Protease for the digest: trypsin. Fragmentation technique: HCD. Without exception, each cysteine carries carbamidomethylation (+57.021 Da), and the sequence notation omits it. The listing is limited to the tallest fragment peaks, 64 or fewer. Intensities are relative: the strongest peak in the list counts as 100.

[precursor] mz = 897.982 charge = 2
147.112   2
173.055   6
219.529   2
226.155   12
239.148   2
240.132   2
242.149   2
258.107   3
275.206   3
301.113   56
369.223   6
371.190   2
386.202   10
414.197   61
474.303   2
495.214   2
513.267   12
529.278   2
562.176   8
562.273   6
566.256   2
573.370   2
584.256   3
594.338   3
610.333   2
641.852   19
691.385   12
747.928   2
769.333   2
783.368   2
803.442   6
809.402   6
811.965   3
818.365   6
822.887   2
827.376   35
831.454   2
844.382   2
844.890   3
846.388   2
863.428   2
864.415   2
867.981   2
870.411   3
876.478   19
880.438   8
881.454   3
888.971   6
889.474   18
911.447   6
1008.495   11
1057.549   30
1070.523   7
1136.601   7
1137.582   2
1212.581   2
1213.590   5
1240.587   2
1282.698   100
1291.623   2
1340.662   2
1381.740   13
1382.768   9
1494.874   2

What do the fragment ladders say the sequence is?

The neutral mass is 1793.949 Da for the 2+ precursor at m/z 897.982.

The y series goes from the C-terminus, and its starting value is water plus a proton (19.018):
y1 147.112: +128.094 = K
y2 275.206: +128.094 = K
y4 474.303: +199.097 = possibly A + Q
y5 573.370: +99.067 = V
y7 831.454: +258.084 = tentatively E + E
y9 1057.549: +226.095 = possibly E + P
y11 1282.698: +225.149 = possibly K + P
From the last y ion to the whole peptide (MH+): 512.26 = residues left unassigned

b ions in order from the N-terminus, measured from a proton (1.007):
b ion 173.055: +172.048 = possibly D + G
b ion 301.113: +128.058 = Q
b ion 414.197: +113.084 = L/I
b ion 513.267: +99.070 = V

Sequence with mass gaps: <gap 172.048>QLV<gap 225.149><gap 226.095><gap 258.084>V<gap 199.097>KK. Leu and Ile weigh the same, so both are written L.

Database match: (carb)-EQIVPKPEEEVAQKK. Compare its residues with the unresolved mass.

(carb)-E accounts for the 172.048 gap (calc. 172.048).
PK accounts for the 225.149 gap (calc. 225.148).
PE accounts for the 226.095 gap (calc. 226.095).
EE accounts for the 258.084 gap (calc. 258.085).
AQ accounts for the 199.097 gap (calc. 199.096).
The peptide's calculated mass is 1793.952 Da.

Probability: 99%
Identified fragments: 147.112 [y1]; 275.206 [y2]; 474.303 [y4]; 573.370 [y5]; 831.454 [y7]; 1057.549 [y9]; 529.278 [y9^2]; 1282.698 [y11]; 641.852 [y11^2]; 691.385 [y12^2]; 747.928 [y13^2]; 173.055 [b1]; 301.113 [b2]; 414.197 [b3]; 513.267 [b4]; 803.442 [y14-NH3^2]; 386.202 [a3]; 888.971 [prec-H2O^2]; 889.474 [prec-NH3^2]; 226.155 [internal PK]; 242.149 [internal QI]; 584.256 [internal PEEEV]